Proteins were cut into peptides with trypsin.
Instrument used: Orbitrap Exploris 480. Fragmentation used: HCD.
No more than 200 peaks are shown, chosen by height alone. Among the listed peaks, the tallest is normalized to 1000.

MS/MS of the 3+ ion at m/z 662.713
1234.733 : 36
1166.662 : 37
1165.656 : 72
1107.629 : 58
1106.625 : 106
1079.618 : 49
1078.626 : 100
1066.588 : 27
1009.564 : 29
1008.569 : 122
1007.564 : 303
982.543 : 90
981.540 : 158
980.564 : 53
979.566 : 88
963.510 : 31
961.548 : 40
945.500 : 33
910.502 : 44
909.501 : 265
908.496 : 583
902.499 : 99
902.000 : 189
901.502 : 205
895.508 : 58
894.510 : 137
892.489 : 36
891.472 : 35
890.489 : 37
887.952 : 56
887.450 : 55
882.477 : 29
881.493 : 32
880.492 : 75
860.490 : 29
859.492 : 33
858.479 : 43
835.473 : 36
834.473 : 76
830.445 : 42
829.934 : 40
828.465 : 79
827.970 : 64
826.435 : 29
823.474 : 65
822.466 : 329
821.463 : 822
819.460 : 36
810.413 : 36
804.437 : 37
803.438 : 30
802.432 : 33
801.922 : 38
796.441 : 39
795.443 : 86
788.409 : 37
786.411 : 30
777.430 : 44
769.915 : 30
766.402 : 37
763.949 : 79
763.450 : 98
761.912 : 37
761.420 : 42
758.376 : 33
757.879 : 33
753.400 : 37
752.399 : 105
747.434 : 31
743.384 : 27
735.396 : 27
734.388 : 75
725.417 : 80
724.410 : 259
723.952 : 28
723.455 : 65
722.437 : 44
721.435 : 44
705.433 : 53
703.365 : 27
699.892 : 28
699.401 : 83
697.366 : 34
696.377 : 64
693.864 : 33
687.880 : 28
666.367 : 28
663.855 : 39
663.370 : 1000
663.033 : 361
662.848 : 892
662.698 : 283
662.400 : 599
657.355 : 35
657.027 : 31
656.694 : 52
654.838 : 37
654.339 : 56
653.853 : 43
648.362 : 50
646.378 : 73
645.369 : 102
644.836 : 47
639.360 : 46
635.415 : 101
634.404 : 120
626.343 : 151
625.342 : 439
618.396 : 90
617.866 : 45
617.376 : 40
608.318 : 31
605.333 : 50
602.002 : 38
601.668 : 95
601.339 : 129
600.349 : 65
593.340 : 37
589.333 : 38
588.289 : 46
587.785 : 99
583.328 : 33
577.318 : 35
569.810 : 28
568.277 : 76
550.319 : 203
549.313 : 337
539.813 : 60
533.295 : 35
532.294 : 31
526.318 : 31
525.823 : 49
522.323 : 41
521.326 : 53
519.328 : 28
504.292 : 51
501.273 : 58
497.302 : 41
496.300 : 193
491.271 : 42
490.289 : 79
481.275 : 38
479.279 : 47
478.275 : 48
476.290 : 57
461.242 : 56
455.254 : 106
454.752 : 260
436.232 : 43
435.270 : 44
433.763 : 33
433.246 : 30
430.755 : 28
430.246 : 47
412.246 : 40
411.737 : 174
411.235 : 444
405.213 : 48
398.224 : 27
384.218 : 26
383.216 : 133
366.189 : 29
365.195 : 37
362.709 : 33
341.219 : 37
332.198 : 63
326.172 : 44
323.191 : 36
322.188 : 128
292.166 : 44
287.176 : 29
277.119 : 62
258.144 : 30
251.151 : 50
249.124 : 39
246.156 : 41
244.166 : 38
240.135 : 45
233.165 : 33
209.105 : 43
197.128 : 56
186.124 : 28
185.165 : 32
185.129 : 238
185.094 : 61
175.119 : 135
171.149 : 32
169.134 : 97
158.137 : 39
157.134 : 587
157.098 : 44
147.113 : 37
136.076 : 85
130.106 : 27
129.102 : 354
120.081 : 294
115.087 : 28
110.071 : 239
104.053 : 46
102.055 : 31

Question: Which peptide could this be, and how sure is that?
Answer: ALFEKYKVVSPVELHAR (prob. 99%)

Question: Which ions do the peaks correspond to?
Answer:
- E immonium, 102.055
- H immonium, 110.071
- F immonium, 120.081
- Y immonium, 136.076
- int SP-CO, 157.098
- a2, 157.134
- a2 iso1, 158.137
- int PV-CO, 169.134
- y1, 175.119
- int SP, 185.094
- b2, 185.129
- int PV, 197.128
- int HA, 209.105
- int EK-H2O, 240.135
- y2, 246.156
- int FE-CO, 249.124
- int LH, 251.151
- int EK, 258.144
- int FE, 277.119
- int KY, 292.166
- int LHA, 322.188
- int LHA iso1, 323.191
- int PVE, 326.172
- b3, 332.198
- y6++, 362.709
- y3-NH3, 366.189
- y3, 383.216
- y3 iso1, 384.218
- int FEK, 405.213
- y7++, 411.235
- y7++ iso1, 411.737
- a4, 433.246
- y8++, 454.752
- y8++ iso1, 455.254
- b4, 461.242
- b8-H2O++, 481.275
- b8++, 490.289
- y4, 496.300
- y4 iso1, 497.302
- y9++, 504.292
- int KYKV, 519.328
- b9++, 539.813
- int FEKY, 568.277
- b10++, 583.328
- b5, 589.333
- y15+++, 601.339
- y15+++ iso1, 601.668
- y15+++ iso2, 602.002
- y5-NH3, 608.318
- y11++, 617.866
- y5, 625.342
- y5 iso1, 626.343
- y12++, 699.401
- y6, 724.410
- y6 iso1, 725.417
- b6-H2O, 734.388
- b6-H2O iso1, 735.396
- b6, 752.399
- b6 iso1, 753.400
- y13++, 763.450
- y13++ iso1, 763.949
- y7-NH3, 804.437
- y14-NH3++, 819.460
- y7, 821.463
- y7 iso1, 822.466
- y7 iso2, 823.474
- y14++, 827.970
- y14++ iso1, 828.465
- b7, 880.492
- b7 iso1, 881.493
- y8-H2O, 890.489
- y8-NH3, 891.472
- y15-H2O++, 892.489
- y15++, 901.502
- y15++ iso1, 902.000
- y15++ iso2, 902.499
- y8, 908.496
- y8 iso1, 909.501
- y8 iso2, 910.502
- b8-H2O, 961.548
- b8, 979.566
- b8 iso1, 980.564
- y9, 1007.564
- y9 iso1, 1008.569
- y9 iso2, 1009.564
- b9, 1078.626
- y10, 1106.625
- y10 iso1, 1107.629
- b10, 1165.656
- b10 iso1, 1166.662
- y11, 1234.733